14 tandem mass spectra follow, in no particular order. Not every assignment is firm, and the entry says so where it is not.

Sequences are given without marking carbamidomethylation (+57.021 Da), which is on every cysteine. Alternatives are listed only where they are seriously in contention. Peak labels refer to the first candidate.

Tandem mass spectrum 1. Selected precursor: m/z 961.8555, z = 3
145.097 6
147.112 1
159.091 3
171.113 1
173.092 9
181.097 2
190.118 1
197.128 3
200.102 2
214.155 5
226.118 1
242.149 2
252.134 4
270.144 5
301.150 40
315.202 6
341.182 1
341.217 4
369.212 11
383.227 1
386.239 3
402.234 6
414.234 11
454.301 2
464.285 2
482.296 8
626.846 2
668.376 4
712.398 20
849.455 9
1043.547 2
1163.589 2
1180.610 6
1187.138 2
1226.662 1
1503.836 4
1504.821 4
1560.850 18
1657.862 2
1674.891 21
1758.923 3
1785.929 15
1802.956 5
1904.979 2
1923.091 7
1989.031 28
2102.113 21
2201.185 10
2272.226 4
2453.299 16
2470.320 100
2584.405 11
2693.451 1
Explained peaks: 147.112 is y1; 315.202 is y3; 402.234 is y4; 712.398 is y7; 849.455 is y8; 1180.610 is y10; 1503.836 is y13; 1560.850 is y14; 1674.891 is y15; 1802.956 is y16; 1989.031 is y17; 2102.113 is y18; 2201.185 is y19; 2272.226 is y20; 1187.138 is y21++; 2470.320 is y22; 173.092 is b2; 301.150 is b3; 414.234 is b4; 242.149 is y5-H2O++; 1163.589 is y10-NH3; 1657.862 is y15-NH3; 1785.929 is y16-NH3; 2453.299 is y22-NH3; 1226.662 is y22-H2O++; 2693.451 is y24-H2O; 1904.979 is b17-NH3; 145.097 is a2; 386.239 is a4; 171.113 is int(AV); 200.102 is int(AQ); 252.134 is int(PTA-H2O); 270.144 is int(PTA); 369.212 is int(PTAV); 383.227 is int(LPTA); 482.296 is int(PTAVL); 668.376 is int(PTAVLW); 159.091 is immonium W
Peptide matches: {"TAQLPTAVLWQNGPLLW[+31.9898]IHPNVSPAK": "90%"}
Precursor error: +0.1 ppm
Matched intensity: 89%

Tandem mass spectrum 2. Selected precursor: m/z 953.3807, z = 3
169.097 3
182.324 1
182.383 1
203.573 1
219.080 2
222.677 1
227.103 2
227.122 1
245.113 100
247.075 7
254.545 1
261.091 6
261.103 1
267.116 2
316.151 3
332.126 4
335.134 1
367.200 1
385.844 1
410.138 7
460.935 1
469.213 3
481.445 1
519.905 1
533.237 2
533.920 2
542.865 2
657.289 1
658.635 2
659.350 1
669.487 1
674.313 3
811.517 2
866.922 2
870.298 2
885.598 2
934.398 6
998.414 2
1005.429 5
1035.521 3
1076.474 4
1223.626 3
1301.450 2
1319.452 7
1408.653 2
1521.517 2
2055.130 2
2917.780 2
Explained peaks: 245.113 is y2; 316.151 is y3; 247.075 is b2; 410.138 is b3; 870.298 is b7; 1319.452 is b12; 1521.517 is b14; 227.103 is y2-H2O; 1301.450 is b12-H2O; 219.080 is a2; 169.097 is int(AP); 261.091 is int(ME); 332.126 is int(MEA); 335.134 is int(NGY); 674.313 is int(PENGYL)
Peptide matches: {"DMYMEAEGGDGYMAPENGYLM[+15.9949]EAAPE isolated at M+1": "60%", "DMYMEAEGGDGYMAPEN[+0.9840]GYLM[+15.9949]EAAPE": "15%", "DMYMEAEGGDGYM[+15.9949]APENGYLMEAAPE isolated at M+1": "15%"}

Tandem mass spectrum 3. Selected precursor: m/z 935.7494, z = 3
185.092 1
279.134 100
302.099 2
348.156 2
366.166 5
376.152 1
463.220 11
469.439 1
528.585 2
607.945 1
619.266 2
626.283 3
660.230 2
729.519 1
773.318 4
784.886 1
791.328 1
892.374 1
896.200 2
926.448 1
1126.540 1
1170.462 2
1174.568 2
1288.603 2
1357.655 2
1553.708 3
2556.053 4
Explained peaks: 279.134 is y2; 366.166 is y3; 463.220 is y4; 626.283 is y5; 302.099 is b3; 791.328 is b8; 892.374 is b9; 1170.462 is b11; 348.156 is y3-H2O; 660.230 is b7-H2O; 773.318 is b8-H2O; 185.092 is int(PS); 376.152 is int(YDP)
Peptide matches: {"DGEAGM[+15.9949]TLTYDPTTAALHNGFYPSPY": "90%"}
Precursor error: -0.4 ppm
Matched intensity: 84%

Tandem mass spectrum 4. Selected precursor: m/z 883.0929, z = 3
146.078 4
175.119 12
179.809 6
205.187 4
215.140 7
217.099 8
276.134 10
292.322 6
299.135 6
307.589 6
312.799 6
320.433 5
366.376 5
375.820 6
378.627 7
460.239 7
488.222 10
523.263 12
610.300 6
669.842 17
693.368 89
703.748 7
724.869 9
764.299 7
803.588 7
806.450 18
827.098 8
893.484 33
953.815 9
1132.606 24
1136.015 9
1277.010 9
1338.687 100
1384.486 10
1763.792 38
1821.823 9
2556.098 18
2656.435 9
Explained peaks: 175.119 is y1; 523.263 is y4; 693.368 is y6; 806.450 is y7; 893.484 is y8; 1338.687 is y12; 669.842 is y12++; 724.869 is y13-H2O++; 299.135 is int(PNS)
Peptide matches: {"SSYGGIQMEQVQPNSFSLGIFNSR isolated at M+1": "90%"}
Matched intensity: 52%

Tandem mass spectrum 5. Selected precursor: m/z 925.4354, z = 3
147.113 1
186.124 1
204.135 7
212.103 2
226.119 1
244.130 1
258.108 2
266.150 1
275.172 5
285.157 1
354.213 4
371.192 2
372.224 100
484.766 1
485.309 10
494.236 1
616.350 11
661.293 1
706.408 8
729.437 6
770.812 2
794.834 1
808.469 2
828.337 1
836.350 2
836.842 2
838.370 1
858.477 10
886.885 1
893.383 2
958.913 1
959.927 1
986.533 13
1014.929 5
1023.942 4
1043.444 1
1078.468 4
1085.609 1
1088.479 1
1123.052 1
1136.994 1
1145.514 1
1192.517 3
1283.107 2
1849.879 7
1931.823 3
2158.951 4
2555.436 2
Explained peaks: 147.113 is y1; 204.135 is y2; 275.172 is y3; 372.224 is y4; 485.309 is y5; 616.350 is y6; 729.437 is y7; 858.477 is y8; 986.533 is y9; 1085.609 is y10; 212.103 is b3; 494.236 is b6; 893.383 is b9; 1078.468 is b11; 1192.517 is b12; 794.834 is b17++; 958.913 is b20++; 2158.951 is b22; 1145.514 is b23++; 186.124 is y2-H2O; 354.213 is y4-H2O; 484.766 is y9-H2O++; 836.350 is b18-H2O++; 836.842 is b18-NH3++; 1014.929 is b21-NH3++; 1136.994 is b23-NH3++; 226.119 is int(PAG); 258.108 is int(QE); 371.192 is int(QEI)
Peptide matches: {"GGPPGQFHDNANGGQN[-17.0265]GTVQEIMIPAGK": "40%", "GGPPGQFHDNANGGQ[-17.0265]NGTVQEIMIPAGK": "30%"}

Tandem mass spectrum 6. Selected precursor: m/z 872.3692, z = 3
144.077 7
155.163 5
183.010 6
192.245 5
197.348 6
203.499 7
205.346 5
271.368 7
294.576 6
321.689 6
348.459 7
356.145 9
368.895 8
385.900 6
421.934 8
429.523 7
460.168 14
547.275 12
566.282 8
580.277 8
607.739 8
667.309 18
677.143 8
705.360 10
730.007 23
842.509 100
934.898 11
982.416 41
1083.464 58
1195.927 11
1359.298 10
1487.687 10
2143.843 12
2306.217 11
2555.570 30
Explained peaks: 580.277 is y6; 667.309 is y7; 982.416 is y10; 1083.464 is y11; 460.168 is b4; 356.145 is int(PEE)
Peptide matches: {"SENESLSPEESENVTGEESSGSMAK isolated at M+1": "55%"}

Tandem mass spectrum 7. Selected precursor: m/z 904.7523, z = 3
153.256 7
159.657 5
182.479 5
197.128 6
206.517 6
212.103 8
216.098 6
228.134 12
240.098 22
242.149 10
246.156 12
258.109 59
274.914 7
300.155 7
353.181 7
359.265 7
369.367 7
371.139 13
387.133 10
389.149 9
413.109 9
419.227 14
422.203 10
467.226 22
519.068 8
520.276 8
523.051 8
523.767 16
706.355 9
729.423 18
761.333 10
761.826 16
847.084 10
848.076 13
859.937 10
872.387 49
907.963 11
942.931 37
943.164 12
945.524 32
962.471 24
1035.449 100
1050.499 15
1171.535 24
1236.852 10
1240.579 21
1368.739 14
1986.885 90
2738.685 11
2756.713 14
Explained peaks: 246.156 is y2; 872.387 is y8; 1035.449 is y9; 761.826 is y14++; 1986.885 is y18; 1171.535 is y21++; 258.109 is b2; 240.098 is b2-H2O; 353.181 is b3-H2O; 467.226 is b4-H2O; 228.134 is int(IN); 242.149 is int(QI); 300.155 is int(IDA)
Peptide matches: {"EQINQLTSYIDASN[+0.9840]VYGSTDHEAR": "45%", "EQINQ[+0.9840]LTSYIDASNVYGSTDHEAR": "10%"}

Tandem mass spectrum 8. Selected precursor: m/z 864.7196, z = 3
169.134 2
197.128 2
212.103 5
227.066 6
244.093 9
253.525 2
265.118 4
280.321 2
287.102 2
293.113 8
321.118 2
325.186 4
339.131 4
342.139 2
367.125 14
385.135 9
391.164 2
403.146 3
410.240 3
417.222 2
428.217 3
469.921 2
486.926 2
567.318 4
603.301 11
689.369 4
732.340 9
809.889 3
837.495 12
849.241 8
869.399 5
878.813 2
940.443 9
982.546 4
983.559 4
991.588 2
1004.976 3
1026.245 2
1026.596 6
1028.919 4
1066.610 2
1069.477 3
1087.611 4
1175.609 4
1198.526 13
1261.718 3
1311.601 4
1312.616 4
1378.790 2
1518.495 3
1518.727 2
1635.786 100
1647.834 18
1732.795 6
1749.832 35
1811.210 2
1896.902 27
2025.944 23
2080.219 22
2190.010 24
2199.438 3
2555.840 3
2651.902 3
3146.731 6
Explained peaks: 417.222 is y3; 603.301 is y4; 732.340 is y5; 869.399 is y6; 940.443 is y7; 1069.477 is y8; 1198.526 is y9; 1311.601 is y10; 1635.786 is y13; 1749.832 is y14; 1896.902 is y15; 2025.944 is y16; 403.146 is b4; 809.889 is y13-NH3++; 1732.795 is y14-NH3; 227.066 is b2-H2O; 385.135 is b4-H2O; 212.103 is int(NP); 265.118 is int(TY); 293.113 is int(YE); 325.186 is int(PNL); 391.164 is int(EFN); 567.318 is int(PNLLE)
Peptide matches: {"EDGTYEFNPNLLEEAHEWNQR isolated at M+1": "99%"}
Matched intensity: 59%

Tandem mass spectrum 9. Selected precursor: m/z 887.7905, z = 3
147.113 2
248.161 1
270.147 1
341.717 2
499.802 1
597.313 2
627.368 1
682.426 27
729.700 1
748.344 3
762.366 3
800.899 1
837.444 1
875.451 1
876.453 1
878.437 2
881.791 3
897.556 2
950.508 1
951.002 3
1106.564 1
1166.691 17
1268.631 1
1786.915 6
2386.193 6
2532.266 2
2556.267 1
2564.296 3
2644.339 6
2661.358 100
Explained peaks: 682.426 is y6; 341.717 is y6++; 897.556 is y8; 499.802 is y9++; 1166.691 is y11; 627.368 is y12++; 1786.915 is y17; 950.508 is y18++; 2386.193 is y22; 762.366 is b6; 875.451 is b7; 748.344 is b13++; 881.791 is precursor-H2O+++; 2661.358 is precursor; 270.147 is int(PAT)
Peptide matches: {"KFEEDIINSMSNSPATSKPPVTLR": "90%"}
Precursor error: +0.6 ppm
Matched intensity: 85%

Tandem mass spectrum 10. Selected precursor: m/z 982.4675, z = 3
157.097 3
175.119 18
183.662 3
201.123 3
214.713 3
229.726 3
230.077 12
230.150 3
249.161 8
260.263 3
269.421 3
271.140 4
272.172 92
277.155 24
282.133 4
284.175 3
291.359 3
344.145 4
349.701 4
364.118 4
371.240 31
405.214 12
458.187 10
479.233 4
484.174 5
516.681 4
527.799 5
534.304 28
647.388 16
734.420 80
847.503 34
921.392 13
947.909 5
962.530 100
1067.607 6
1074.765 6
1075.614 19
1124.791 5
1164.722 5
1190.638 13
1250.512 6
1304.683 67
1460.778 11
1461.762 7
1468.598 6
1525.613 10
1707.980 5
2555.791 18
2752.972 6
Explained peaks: 175.119 is y1; 272.172 is y2; 371.240 is y3; 534.304 is y4; 647.388 is y5; 734.420 is y6; 847.503 is y7; 962.530 is y8; 1075.614 is y9; 1190.638 is y10; 1304.683 is y11; 1460.778 is y13; 277.155 is b2; 405.214 is b3; 921.392 is b9; 1250.512 is b12; 249.161 is a2; 157.097 is int(GV); 201.123 is int(IS); 230.077 is int(ND); 271.140 is int(GVN); 344.145 is int(DEV); 458.187 is int(NDID)
Peptide matches: {"YIQGTGGDEVDDSM[+15.9949]GVNDIDISLYVPR isolated at M+1": "90%"}
Matched intensity: 82%

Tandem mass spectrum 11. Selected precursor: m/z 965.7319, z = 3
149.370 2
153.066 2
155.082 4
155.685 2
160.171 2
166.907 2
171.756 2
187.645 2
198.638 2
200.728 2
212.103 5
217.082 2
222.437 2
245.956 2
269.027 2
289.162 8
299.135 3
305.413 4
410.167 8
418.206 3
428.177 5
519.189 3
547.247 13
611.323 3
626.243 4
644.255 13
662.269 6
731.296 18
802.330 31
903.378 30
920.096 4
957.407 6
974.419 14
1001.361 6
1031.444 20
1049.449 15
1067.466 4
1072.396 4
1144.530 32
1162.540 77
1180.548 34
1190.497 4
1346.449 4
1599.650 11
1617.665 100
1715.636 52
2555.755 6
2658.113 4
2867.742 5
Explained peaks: 289.162 is y2; 418.206 is y3; 547.247 is y4; 662.269 is y5; 1001.361 is y8; 1072.396 is y9; 1715.636 is y16; 1067.466 is b10; 1180.548 is b11; 644.255 is y5-H2O; 731.296 is y6-H3PO4; 802.330 is y7-H3PO4; 903.378 is y8-H3PO4; 974.419 is y9-H3PO4; 1190.497 is y11-H3PO4; 1617.665 is y16-H3PO4; 1049.449 is b10-H2O; 1162.540 is b11-H2O; 155.082 is int(PG); 212.103 is int(PGG); 217.082 is int(SE); 299.135 is int(PGGS); 428.177 is int(PGGSE)
Peptide matches: {"EPASSIHDETLPGGSESEATAS[+79.9663]DEENR": "90%"}
Precursor error: +0.4 ppm
Matched intensity: 77%

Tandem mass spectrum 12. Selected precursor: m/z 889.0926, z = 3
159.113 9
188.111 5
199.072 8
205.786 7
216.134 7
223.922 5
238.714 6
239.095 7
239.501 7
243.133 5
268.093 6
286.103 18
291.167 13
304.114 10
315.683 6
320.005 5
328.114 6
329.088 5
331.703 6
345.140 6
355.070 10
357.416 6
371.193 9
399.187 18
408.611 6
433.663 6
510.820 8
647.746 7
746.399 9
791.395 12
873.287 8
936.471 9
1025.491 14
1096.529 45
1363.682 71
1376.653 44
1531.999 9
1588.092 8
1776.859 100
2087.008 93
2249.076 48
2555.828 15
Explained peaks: 291.167 is y3; 791.395 is y8; 1025.491 is y10; 1096.529 is y11; 1363.682 is y14; 746.399 is y15++; 2249.076 is y21; 304.114 is b3; 216.134 is y2-H2O; 199.072 is b2-H2O; 286.103 is b3-H2O; 399.187 is b4-H2O; 345.140 is int(SQE)
Peptide matches: {"ESSLYSQEYSKPAVASFNGLSEGSK": "90%"}
Precursor error: +0.2 ppm
Matched intensity: 40%

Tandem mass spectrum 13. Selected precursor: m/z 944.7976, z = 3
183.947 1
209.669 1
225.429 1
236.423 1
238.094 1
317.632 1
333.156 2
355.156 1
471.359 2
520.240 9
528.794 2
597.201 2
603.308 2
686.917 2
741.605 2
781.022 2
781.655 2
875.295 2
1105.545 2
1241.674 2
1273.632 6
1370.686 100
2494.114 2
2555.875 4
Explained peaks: 520.240 is y5; 1105.545 is y10; 1273.632 is y12; 1370.686 is y13; 333.156 is b3
Peptide matches: {"FGQAATMEGIGAIGGTPPAFNRPAPGAEF": "60%"}

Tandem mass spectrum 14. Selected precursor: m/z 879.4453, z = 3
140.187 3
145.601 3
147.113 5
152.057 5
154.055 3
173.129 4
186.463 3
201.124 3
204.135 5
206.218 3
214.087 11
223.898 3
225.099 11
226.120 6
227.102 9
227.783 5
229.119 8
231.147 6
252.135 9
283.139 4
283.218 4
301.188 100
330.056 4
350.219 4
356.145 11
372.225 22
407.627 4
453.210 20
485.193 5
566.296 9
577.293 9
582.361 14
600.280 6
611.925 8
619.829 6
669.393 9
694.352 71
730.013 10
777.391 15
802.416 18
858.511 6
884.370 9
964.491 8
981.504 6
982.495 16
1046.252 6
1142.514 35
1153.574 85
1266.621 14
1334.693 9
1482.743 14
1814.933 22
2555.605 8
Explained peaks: 147.113 is y1; 204.135 is y2; 301.188 is y3; 372.225 is y4; 582.361 is y6; 669.393 is y7; 1153.574 is y11; 577.293 is y11++; 225.099 is b2; 453.210 is b4; 566.296 is b5; 694.352 is b6; 173.129 is int(TV-CO); 201.124 is int(TV); 226.120 is int(QP); 227.102 is int(PE); 229.119 is int(LD); 356.145 is int(PEE)
Peptide matches: {"SHLDIQPATVTGNFPEEESPIAPGK isolated at M+2": "98%"}
Matched intensity: 58%

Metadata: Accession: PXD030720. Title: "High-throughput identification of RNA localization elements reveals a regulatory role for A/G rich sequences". Sample: Mus musculus. Peptides were produced with trypsin as the protease. Acquired on Q Exactive HF. These are deconvoluted peaks, so an ion of higher charge, the precursor included, can appear at its 1+ m/z.